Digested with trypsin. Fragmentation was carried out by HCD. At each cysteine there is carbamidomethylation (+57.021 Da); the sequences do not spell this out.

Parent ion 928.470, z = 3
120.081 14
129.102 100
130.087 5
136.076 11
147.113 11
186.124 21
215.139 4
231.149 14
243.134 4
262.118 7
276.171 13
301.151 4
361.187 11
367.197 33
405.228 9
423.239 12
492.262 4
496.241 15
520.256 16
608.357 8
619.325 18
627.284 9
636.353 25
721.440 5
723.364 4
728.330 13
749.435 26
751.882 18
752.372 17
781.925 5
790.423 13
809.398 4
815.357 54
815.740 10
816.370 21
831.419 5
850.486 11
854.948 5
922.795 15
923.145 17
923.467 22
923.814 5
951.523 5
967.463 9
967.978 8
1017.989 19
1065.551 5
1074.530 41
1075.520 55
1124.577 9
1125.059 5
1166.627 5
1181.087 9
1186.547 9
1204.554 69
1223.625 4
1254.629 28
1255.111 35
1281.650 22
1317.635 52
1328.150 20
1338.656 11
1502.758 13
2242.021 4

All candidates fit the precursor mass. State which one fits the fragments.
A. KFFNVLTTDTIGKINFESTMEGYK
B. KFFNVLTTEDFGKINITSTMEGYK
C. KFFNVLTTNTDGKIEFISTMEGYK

(C)
b and y ions matched: 19 for A, 18 for B and 30 for C.

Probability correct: 0.99
Explained peaks:
m/z 147.113: y_1
m/z 367.197: y_3
m/z 496.241: y_4
m/z 627.284: y_5
m/z 728.330: y_6
m/z 815.357: y_7
m/z 1075.520: y_9
m/z 1204.554: y_10
m/z 1317.635: y_11
m/z 723.364: y_12++
m/z 1502.758: y_13
m/z 751.882: y_13++
m/z 809.398: y_14++
m/z 967.463: y_17++
m/z 1017.989: y_18++
m/z 1074.530: y_19++
m/z 1181.087: y_21++
m/z 1254.629: y_22++
m/z 1328.150: y_23++
m/z 276.171: b_2
m/z 423.239: b_3
m/z 636.353: b_5
m/z 749.435: b_6
m/z 850.486: b_7
m/z 951.523: b_8
m/z 1166.627: b_10
m/z 1281.650: b_11
m/z 1338.656: b_12
m/z 790.423: b_14++
m/z 854.948: b_15++
m/z 129.102: y_1-H2O
m/z 130.087: y_1-NH3
m/z 1186.547: y_10-H2O
m/z 405.228: b_3-H2O
m/z 520.256: b_4-NH3
m/z 619.325: b_5-NH3
m/z 608.357: a_5
m/z 721.440: a_6
m/z 922.795: parent-NH3+++
m/z 186.124: internal GK
m/z 215.139: internal LT
m/z 243.134: internal IE
m/z 262.118: internal FN
m/z 301.151: internal DGK
m/z 361.187: internal FNV
m/z 120.081: imm F
m/z 136.076: imm Y